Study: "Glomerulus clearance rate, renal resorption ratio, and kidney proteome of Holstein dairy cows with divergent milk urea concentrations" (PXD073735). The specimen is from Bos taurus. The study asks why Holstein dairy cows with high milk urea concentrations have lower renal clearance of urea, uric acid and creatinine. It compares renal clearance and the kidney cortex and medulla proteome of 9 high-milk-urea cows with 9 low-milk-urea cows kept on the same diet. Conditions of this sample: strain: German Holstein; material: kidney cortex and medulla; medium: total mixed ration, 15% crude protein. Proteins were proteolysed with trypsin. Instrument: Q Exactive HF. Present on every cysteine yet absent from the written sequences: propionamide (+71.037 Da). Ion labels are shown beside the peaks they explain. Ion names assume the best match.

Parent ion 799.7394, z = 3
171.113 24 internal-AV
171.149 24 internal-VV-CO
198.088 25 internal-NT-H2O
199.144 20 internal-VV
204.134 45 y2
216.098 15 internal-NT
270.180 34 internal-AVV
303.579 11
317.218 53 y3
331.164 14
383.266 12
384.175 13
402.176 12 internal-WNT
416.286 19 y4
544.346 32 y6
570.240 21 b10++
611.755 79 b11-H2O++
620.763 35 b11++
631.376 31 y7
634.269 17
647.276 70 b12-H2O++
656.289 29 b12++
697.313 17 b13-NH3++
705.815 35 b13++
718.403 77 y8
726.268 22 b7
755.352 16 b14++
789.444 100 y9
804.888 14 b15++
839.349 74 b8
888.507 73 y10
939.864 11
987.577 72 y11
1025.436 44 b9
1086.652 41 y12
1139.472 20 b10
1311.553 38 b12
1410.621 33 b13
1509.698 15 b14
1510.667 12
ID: DSDHGDVLWNTAVVVASSGAVLGK
Assignment confidence: 99%
Elemental formula: C104H165N29O36
Calculated mass: 2396.1972 Da
Intensity explained: 93%
Protein match: Beta-ureidopropionase 1 (UPB1, A0A3Q1MFR9)
Observed mass: 2396.196 Da
Order not fixed by the main ion series: D1-V7, G19-A20, G23-K24